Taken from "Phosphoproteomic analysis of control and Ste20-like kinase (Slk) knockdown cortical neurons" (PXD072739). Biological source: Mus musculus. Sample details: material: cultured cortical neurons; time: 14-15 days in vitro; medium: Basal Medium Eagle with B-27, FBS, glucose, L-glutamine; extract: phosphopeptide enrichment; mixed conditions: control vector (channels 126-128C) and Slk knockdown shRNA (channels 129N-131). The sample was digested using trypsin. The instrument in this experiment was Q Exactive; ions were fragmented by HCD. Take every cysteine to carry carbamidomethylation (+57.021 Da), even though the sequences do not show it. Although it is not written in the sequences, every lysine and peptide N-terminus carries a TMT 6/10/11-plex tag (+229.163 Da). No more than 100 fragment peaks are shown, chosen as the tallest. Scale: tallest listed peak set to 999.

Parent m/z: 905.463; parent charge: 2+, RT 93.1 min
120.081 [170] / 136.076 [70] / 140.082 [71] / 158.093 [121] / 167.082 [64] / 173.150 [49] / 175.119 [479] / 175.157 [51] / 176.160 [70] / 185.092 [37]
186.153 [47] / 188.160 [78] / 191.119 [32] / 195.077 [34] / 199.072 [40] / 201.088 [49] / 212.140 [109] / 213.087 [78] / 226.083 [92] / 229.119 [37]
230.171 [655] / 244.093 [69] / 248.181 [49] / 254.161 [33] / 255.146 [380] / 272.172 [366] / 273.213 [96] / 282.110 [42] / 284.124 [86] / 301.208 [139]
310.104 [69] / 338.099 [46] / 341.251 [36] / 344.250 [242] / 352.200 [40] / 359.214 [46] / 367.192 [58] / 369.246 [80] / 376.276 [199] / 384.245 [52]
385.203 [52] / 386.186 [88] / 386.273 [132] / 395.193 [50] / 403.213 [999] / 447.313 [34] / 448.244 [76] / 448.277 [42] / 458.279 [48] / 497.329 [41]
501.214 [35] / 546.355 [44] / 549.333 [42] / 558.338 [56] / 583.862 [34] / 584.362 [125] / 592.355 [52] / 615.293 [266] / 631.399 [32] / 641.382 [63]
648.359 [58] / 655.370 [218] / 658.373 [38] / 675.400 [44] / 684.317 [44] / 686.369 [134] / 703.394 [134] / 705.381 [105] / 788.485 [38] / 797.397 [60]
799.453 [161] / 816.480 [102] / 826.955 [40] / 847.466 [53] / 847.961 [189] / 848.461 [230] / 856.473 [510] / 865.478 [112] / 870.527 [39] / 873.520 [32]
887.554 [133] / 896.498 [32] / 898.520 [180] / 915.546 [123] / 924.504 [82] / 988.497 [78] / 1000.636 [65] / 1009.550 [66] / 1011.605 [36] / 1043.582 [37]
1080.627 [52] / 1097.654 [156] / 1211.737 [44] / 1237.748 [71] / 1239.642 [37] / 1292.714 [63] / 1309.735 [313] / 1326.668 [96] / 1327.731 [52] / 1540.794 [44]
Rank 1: RSTELVLS(+79.97)PDMPR 0.99
Matched intensity: 59%
Bonds covered: 8 of 12
Protein: RB1-inducible coiled-coil protein 1 (Rb1cc1, Q9ESK9)
Residues: 236-248
Precursor neutral mass: 1808.911 Da
Marked peaks: 403.213 -> y3, 230.171 -> cleaved tag, 856.473 -> precursor-98^2+, 175.119 -> y1, 255.146 -> y2-17, 272.172 -> y2, 1309.735 -> b10-98, 615.293 -> y5, 655.370 -> b10-98^2+, 898.520 -> b6-17, 799.453 -> b5-17, 1097.654 -> b8-98, 686.369 -> b4-17, 703.394 -> b4, 887.554 -> a6, 386.273 -> b1, 915.546 -> b6, 158.093 -> y1-17, 816.480 -> b5, 1326.668 -> y12-98, 386.186 -> y3-17, 213.087 -> internal-PD, 1009.550 -> y9-98, 797.397 -> y7-98, 385.203 -> y3-18, 458.279 -> b6^2+, 675.400 -> a4, 546.355 -> a3, 684.317 -> y6-98, 549.333 -> b8-98^2+, 788.485 -> a5, 1239.642 -> y11-98, 185.092 -> internal-PD-28, 1011.605 -> b7-17, 501.214 -> y4-17, 254.161 -> y2-18